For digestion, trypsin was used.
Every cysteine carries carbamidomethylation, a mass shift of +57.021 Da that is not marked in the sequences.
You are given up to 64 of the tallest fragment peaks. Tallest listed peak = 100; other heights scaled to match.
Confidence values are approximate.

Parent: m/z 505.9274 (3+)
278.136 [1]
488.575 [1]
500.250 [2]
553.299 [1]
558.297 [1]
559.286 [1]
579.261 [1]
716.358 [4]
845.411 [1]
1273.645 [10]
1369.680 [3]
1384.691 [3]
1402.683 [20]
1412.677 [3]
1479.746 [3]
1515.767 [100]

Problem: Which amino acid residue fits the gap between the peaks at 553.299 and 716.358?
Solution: The gap is 163.059, which matches tyrosine (Y), residue mass 163.063.

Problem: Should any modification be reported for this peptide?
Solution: No, there is none to report.

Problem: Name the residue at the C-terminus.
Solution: K = lysine.

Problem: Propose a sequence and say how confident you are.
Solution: IEDKGKEYGSYVK
Certainty: 99%
Other candidates: none close

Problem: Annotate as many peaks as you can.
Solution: 500.250 (p-NH3^3), 553.299 (y5), 716.358 (y6), 845.411 (y7), 1273.645 (y11), 1369.680 (b12), 1384.691 (y12-H2O), 1402.683 (y12), 1515.767 (p)